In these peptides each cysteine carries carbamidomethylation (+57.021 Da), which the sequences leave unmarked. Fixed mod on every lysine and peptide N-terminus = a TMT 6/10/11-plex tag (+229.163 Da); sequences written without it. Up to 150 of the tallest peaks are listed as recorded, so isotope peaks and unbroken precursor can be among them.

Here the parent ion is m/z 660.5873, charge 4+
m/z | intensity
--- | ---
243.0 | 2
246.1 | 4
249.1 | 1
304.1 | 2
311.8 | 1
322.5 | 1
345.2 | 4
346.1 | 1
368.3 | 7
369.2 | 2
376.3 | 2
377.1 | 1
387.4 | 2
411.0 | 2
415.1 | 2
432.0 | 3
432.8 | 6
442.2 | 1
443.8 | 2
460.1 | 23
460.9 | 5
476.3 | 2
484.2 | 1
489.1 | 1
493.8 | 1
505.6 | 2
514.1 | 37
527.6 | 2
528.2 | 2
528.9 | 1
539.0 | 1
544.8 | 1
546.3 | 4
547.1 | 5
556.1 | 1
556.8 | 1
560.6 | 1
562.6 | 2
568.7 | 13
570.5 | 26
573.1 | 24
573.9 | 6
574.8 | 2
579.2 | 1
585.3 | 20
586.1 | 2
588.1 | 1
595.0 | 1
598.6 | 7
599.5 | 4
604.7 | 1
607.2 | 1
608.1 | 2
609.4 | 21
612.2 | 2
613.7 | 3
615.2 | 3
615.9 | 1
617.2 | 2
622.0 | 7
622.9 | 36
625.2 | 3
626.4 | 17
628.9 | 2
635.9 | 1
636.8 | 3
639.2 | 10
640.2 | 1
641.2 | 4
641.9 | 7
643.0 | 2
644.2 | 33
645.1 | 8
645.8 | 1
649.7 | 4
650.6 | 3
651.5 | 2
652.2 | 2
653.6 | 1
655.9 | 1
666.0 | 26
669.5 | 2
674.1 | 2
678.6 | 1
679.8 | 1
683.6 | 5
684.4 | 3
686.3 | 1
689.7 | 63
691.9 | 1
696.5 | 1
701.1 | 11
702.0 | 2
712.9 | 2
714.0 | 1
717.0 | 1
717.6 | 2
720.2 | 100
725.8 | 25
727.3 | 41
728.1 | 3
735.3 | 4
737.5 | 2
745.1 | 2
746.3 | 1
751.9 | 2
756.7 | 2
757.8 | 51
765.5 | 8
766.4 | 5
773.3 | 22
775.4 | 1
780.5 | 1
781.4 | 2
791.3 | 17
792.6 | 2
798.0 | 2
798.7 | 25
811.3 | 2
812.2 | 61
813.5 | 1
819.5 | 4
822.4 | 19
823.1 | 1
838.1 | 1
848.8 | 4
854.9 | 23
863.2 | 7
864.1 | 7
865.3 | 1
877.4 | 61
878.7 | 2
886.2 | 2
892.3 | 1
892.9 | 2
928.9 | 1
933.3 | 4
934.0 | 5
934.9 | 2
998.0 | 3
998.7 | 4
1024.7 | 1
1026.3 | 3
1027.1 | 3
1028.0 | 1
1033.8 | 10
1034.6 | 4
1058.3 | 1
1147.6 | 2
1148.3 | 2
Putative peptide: DGETIHQQLAQMGDLEAIDVAR
Chance of being right: 0.99
Alternative assignments: none found
PTMs: only the fixed ones
Theoretical neutral mass: 2638.3224 Da
Matched intensity: 25%
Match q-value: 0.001
From protein: ADP-ribosylhydrolase ARH1 (Adprh, P54923)
Measured neutral mass: 2638.320 Da
Residues the ladder does not order: D1-I5, H6-Q11, G13-D14, D19-V20, A21-R22
Fragment annotation:
246.1	y2 +AR
460.1	y4 +DV
573.1	y5 +I
644.2	y6 +A
773.3	y7 +E
745.1	b5
725.8	b11^2
791.3	b12^2 +M
877.4	b14^2 +GD
1033.8	b17^2 +LEA
727.3	b5-H2O
460.9	y4+i
573.9	y5+i
645.1	y6+i
728.1	b5-H2O+i

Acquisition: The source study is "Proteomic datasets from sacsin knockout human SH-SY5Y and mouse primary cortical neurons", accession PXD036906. Material from Mus musculus was analysed. Digestion of the proteins employed trypsin. Fragmented using CID. Expect fragment mass errors of up to 0.5 m/z.